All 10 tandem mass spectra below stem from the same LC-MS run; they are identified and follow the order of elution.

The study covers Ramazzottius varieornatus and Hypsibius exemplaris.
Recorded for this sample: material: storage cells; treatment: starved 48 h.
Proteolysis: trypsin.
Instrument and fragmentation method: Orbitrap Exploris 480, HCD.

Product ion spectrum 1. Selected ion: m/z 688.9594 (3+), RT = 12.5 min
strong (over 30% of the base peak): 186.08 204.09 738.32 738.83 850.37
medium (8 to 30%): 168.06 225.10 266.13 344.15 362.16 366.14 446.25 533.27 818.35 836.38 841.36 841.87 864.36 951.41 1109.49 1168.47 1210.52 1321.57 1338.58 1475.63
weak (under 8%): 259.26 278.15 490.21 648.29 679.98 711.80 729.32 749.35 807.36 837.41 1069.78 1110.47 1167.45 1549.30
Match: SHHQTSADSTDSPAMK with O-linked sugar of composition HexNAc1Hex1 (+365.132 Da) (unlocalised)
How sure: high
Annotation:
* 850.37 = Y0^2
* 186.08 = ox HexNAc-H2O
* 204.09 = ox HexNAc
* 738.83 = y14^2 13C
* 738.32 = y14^2
* 1210.52 = y12
* 533.27 = y5
* 362.16 = b3
* 225.10 = b2
* 344.15 = b3-H2O
* 1338.58 = y13
* 446.25 = y4
* 266.13 = int. HQ
* 168.06 = ox HexNAc-2H2O
* 366.14 = ox HexHexNAc
* 1475.63 = y14
* 864.36 = b8
* 1109.49 = y11
* 836.38 = y8
* 1321.57 = y13-NH3
* 951.41 = b9
* 749.35 = y7
* 1167.45 = b11
* 278.15 = y2
* 490.21 = b4
* 711.80 = b14^2
* 729.32 = y14-H2O^2
* 648.29 = y6

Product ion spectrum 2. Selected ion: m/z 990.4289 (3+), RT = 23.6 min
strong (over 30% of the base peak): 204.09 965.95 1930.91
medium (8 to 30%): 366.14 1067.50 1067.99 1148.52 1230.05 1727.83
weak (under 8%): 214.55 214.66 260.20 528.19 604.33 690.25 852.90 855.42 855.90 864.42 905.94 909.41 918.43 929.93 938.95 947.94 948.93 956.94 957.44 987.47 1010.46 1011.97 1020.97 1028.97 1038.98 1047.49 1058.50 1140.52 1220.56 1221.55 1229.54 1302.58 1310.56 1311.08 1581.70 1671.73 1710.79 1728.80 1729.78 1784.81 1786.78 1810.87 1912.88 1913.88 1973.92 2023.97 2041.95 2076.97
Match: LNEEGTTQHN[+1241.4545]NTEIK
How sure: high
Modified residues: an N-glycan of composition HexNAc3Hex3Fuc1 on N10
Chemical formula: C118H193N25O63
Monoisotopic mass: 2968.2667 Da
Share of listed intensity explained: 74%
Order not shown by the fragments: L1-Q8, N11-E13
Annotation:
* 204.09 = ox HexNAc
* 965.95 = Y1^2
* 1930.91 = Y1
* 1067.50 = y9-NH3
* 1230.05 = Y4^2 13C
* 1148.52 = Y3^2
* 366.14 = ox HexHexNAc
* 1727.83 = Y0
* 864.42 = Y0^2
* 1229.54 = Y4^2
* 2076.97 = Y1+Fuc
* 528.19 = ox Hex2HexNAc
* 1038.98 = Y1+Fuc^2
* 260.20 = y2
* 1140.52 = Y2+Fuc^2
* 1010.46 = b9
* 855.42 = y7
* 1581.70 = b14
* 1310.56 = Y5^2
* 604.33 = y5

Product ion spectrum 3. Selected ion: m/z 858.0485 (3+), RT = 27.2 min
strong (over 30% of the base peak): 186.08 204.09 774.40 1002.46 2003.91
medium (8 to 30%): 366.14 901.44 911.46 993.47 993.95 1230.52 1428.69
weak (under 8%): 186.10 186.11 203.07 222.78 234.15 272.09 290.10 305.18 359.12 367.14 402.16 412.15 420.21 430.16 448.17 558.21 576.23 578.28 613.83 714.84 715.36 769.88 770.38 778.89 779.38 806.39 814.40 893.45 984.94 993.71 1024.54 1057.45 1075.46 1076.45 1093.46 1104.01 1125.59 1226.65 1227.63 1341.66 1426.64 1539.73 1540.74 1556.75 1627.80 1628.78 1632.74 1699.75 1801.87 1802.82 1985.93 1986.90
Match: SDSSAQSDTTIHPVSADASK and O-linked sugar of composition HexNAc2Hex1 (+568.212 Da), position not fixed by the fragments
How sure: high
Annotation:
* 186.08 = ox HexNAc-H2O
* 204.09 = ox HexNAc
* 1002.46 = Y0^2
* 2003.91 = Y0
* 774.40 = y8
* 911.46 = y9
* 1230.52 = b12
* 1428.69 = y14
* 366.14 = ox HexHexNAc
* 901.44 = y18^2
* 714.84 = y14^2
* 203.07 = b2
* 578.28 = y6
* 430.16 = b5-H2O
* 814.40 = y16^2
* 1226.65 = y12
* 305.18 = y3
* 779.38 = y15^2 13C
* 1556.75 = y15
* 1125.59 = y11
* 1699.75 = b17
* 778.89 = y15^2
* 893.45 = y9-H2O
* 290.10 = b3
* 1341.66 = y13
* 359.12 = b4-H2O
* 448.17 = b5
* 770.38 = y15-NH3^2
* 576.23 = b6
* 1024.54 = y10
* 1104.01 = Y1^2
* 234.15 = y2
* 1426.64 = b14
* 1093.46 = b11
* 1540.74 = y15-NH3 13C
* 613.83 = y12^2
* 1076.45 = b11-NH3
* 1539.73 = y15-NH3
* 558.21 = b6-H2O
* 1075.46 = b11-H2O
* 1627.80 = y16
* 420.21 = y4
* 1801.87 = y18
* 769.88 = y15-H2O^2
* 272.09 = b3-H2O
* 402.16 = int. AQSD

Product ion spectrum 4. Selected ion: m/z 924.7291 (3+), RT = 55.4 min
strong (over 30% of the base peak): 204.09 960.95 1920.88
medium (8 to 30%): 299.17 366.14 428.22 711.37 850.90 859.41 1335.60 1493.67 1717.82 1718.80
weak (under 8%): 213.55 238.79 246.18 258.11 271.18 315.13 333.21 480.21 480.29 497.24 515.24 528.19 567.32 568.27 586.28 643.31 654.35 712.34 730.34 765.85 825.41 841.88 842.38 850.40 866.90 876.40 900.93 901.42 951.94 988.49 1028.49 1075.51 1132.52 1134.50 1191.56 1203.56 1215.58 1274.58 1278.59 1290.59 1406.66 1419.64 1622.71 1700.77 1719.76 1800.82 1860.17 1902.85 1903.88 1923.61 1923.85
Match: LGQESAGSYN[+1054.3700]GSSFSVK
How sure: high
Modified residues: an N-glycan of composition HexNAc2Hex4 on N10
Chemical formula: C113H178N22O58
Monoisotopic mass: 2771.1655 Da
Share of listed intensity explained: 69%
Order not shown by the fragments: L1-Q3, V16-K17
Annotation:
* 204.09 = ox HexNAc
* 1920.88 = Y1
* 960.95 = Y1^2
* 1717.82 = Y0
* 859.41 = Y0^2
* 366.14 = ox HexHexNAc
* 299.17 = b3
* 428.22 = b4
* 711.37 = y7
* 1132.52 = y11
* 333.21 = y3
* 586.28 = b6
* 258.11 = int. QE
* 1290.59 = y13
* 567.32 = y5
* 315.13 = int. GQE
* 568.27 = b6-H2O
* 1203.56 = y12
* 730.34 = b8
* 988.49 = y9
* 528.19 = ox Hex2HexNAc
* 825.41 = y8
* 480.29 = y4
* 271.18 = a3
* 1419.64 = y14
* 643.31 = b7
* 246.18 = y2
* 1075.51 = y10
* 765.85 = y15-NH3^2
* 654.35 = y6
* 515.24 = b5
* 497.24 = b5-H2O

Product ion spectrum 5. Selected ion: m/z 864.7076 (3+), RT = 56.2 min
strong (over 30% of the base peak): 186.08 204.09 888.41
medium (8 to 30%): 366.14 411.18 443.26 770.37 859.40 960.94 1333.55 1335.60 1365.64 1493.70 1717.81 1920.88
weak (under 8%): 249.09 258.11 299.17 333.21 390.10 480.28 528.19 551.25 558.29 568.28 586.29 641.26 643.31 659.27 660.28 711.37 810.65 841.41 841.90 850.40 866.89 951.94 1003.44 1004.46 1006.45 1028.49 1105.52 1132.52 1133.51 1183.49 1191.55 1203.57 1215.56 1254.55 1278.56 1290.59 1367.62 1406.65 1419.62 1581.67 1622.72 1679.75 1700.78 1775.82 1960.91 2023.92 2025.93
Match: M[+15.9949]TPPSEPYTYAPDDPQAK, carrying O-linked sugar of composition HexNAc2Hex1 (+568.212 Da) at an undetermined site
How sure: high
Annotation:
* 204.09 = ox HexNAc
* 186.08 = ox HexNAc-H2O
* 888.41 = y16^2
* 366.14 = ox HexHexNAc
* 443.26 = y4
* 1365.64 = y12
* 770.37 = y7
* 2023.92 = Y0
* 841.41 = y8
* 659.27 = b6
* 1004.46 = y9
* 1775.82 = y16
* 558.29 = y5
* 641.26 = b6-H2O
* 249.09 = b2
* 1105.52 = y10
* 1183.49 = b10
* 1581.67 = b14
* 1254.55 = b11

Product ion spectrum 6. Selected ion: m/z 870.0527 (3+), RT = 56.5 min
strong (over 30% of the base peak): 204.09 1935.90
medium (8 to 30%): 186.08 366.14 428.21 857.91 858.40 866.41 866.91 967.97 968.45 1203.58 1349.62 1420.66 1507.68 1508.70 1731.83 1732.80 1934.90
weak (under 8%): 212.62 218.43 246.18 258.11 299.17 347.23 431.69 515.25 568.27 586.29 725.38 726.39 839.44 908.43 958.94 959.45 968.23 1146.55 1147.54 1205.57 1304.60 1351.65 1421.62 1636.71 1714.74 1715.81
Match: LGQESAGSYNGSSFTVK, glycosylated (about 876 Da of glycan, composition uncertain)
How sure: high
Annotation:
* 204.09 = ox HexNAc
* 1935.90 = Y1 13C
* 186.08 = ox HexNAc-H2O
* 1934.90 = Y1
* 366.14 = ox HexHexNAc
* 1731.83 = Y0
* 866.91 = Y0^2 13C
* 967.97 = Y1^2
* 866.41 = Y0^2
* 428.21 = b4
* 299.17 = b3
* 1146.55 = y11
* 347.23 = y3
* 1304.60 = y13
* 725.38 = y7
* 246.18 = y2
* 586.29 = b6
* 839.44 = y8
* 515.25 = b5
* 258.11 = int. QE
* 568.27 = b6-H2O

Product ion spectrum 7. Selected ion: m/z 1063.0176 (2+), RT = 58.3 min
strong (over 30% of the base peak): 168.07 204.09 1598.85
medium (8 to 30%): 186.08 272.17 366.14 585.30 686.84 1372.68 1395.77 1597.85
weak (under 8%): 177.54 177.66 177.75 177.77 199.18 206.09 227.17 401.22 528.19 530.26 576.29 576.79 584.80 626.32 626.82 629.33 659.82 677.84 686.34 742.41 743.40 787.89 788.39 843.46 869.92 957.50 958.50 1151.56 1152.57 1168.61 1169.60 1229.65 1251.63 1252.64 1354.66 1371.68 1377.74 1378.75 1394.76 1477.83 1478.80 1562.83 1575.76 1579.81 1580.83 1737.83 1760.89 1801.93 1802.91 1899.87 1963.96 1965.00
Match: LLPN[+730.2644]NTIVEEPR
How sure: high
Modified residues: an N-glycan of composition HexNAc2Hex2 on N4
Chemical formula: C89H149N19O40
Monoisotopic mass: 2124.0209 Da
Share of listed intensity explained: 46%
Order not shown by the fragments: P3-N4, P11-R12
Annotation:
* 204.09 = ox HexNAc
* 168.07 = ox HexNAc-2H2O
* 1597.85 = Y1
* 186.08 = ox HexNAc-H2O
* 272.17 = y2
* 366.14 = ox HexHexNAc
* 199.18 = a2
* 629.33 = y5
* 1394.76 = Y0
* 584.80 = y10^2
* 576.79 = y10-NH3^2 13C
* 530.26 = y4
* 401.22 = y3
* 576.29 = y10-NH3^2
* 1152.57 = y10-NH3 13C
* 528.19 = ox Hex2HexNAc
* 227.17 = b2
* 1151.56 = y10-NH3
* 843.46 = y7
* 742.41 = y6
* 958.50 = y8 13C
* 957.50 = y8

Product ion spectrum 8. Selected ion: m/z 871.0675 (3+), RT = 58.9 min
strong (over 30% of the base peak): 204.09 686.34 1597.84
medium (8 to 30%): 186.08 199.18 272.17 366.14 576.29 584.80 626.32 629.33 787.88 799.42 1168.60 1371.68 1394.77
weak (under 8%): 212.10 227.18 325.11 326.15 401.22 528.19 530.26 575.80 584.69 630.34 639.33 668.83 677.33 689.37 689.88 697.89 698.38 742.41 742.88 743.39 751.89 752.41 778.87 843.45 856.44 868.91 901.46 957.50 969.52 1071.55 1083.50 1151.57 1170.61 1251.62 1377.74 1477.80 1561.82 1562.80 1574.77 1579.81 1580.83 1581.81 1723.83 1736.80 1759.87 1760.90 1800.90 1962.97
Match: LLPN[+1216.4229]NTIVEEPR
How sure: high
Modified residues: an N-glycan of composition HexNAc2Hex5 on N4
Chemical formula: C107H179N19O55
Monoisotopic mass: 2610.1794 Da
Share of listed intensity explained: 65%
Order not shown by the fragments: P11-R12
Annotation:
* 204.09 = ox HexNAc
* 1597.84 = Y1
* 584.80 = y10^2
* 186.08 = ox HexNAc-H2O
* 1394.77 = Y0
* 366.14 = ox HexHexNAc
* 629.33 = y5
* 272.17 = y2
* 199.18 = a2
* 1168.60 = y10
* 799.42 = Y1^2
* 576.29 = y10-NH3^2
* 530.26 = y4
* 742.41 = y6
* 227.18 = b2
* 1151.57 = y10-NH3
* 957.50 = y8
* 401.22 = y3
* 528.19 = ox Hex2HexNAc
* 843.45 = y7
* 698.38 = Y0^2 13C
* 697.89 = Y0^2
* 1071.55 = y9
* 212.10 = int. PN
* 1962.97 = Y3
* 326.15 = int. PNN
* 575.80 = y10-H2O^2

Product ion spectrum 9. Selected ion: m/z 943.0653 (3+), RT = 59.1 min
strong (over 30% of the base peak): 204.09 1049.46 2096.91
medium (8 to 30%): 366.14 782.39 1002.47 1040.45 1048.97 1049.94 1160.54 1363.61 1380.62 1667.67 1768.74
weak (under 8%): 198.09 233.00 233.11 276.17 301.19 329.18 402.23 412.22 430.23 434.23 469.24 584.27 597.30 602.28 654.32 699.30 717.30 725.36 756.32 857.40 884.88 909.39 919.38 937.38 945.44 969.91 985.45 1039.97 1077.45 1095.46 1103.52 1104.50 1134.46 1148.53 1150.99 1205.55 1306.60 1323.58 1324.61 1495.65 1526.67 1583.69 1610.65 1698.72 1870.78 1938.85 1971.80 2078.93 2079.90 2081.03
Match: GTGLTGDDGYGTGYGAGYGTTR with O-linked sugar of composition HexNAc2Hex2 (+730.264 Da) (unlocalised)
How sure: high
Annotation:
* 204.09 = ox HexNAc
* 2096.91 = Y0
* 1049.46 = Y0^2 13C
* 1048.97 = Y0^2
* 366.14 = ox HexHexNAc
* 1160.54 = y12
* 1363.61 = y14-NH3
* 1002.47 = y10
* 1380.62 = y14
* 782.39 = y8
* 1768.74 = y18
* 1667.67 = y17
* 654.32 = y6
* 198.09 = b3-H2O
* 985.45 = y10-NH3
* 301.19 = a4
* 1495.65 = y15
* 945.44 = y9
* 919.38 = b10-H2O
* 884.88 = y18^2
* 430.23 = b5
* 434.23 = y4
* 402.23 = a5
* 756.32 = b9-H2O
* 1103.52 = y11
* 412.22 = b5-H2O
* 1077.45 = b12-H2O
* 602.28 = b7
* 329.18 = b4
* 469.24 = b6-H2O
* 699.30 = b8-H2O
* 597.30 = y5
* 717.30 = b8
* 1095.46 = b12
* 937.38 = b10
* 1134.46 = b13-H2O
* 969.91 = y20^2
* 725.36 = y7
* 1610.65 = y16
* 1323.58 = y13
* 276.17 = y2
* 909.39 = a10
* 584.27 = b7-H2O
* 1938.85 = y20

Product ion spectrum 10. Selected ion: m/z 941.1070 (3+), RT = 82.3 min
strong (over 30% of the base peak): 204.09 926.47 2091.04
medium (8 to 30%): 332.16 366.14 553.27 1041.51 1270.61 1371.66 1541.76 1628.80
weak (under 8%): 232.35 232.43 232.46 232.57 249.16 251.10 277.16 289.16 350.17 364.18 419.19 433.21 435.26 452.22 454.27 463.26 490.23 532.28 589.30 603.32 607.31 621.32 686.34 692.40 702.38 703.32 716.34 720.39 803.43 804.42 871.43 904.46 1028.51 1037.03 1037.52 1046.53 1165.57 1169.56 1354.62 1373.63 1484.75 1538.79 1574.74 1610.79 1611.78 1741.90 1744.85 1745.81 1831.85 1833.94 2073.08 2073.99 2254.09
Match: VSYLSGLTTQDPLYTYNR with O-linked sugar of composition HexNAc2Hex2 (+730.264 Da); the site is not settled
How sure: high
Annotation:
* 204.09 = ox HexNAc
* 2091.04 = Y0
* 926.47 = y7
* 366.14 = ox HexHexNAc
* 1371.66 = y11
* 553.27 = y4
* 1270.61 = y10
* 1628.80 = y14
* 1041.51 = y8
* 332.16 = b3-H2O
* 1541.76 = y13
* 716.34 = y5
* 1169.56 = y9
* 720.39 = b7
* 350.17 = b3
* 452.22 = y3
* 1165.57 = b11
* 607.31 = b6
* 289.16 = y2
* 1484.75 = y12
* 463.26 = b4
* 435.26 = a4
* 702.38 = b7-H2O
* 1611.78 = y14-NH3
* 803.43 = b8-H2O
* 249.16 = int. YL-CO
* 1538.79 = b14
* 589.30 = b6-H2O
* 686.34 = y11^2
* 692.40 = a7
* 1741.90 = y15
* 251.10 = int. SY
* 871.43 = y15^2
* 532.28 = b5-H2O
* 277.16 = int. YL
* 1610.79 = y14-H2O
* 1354.62 = y11-NH3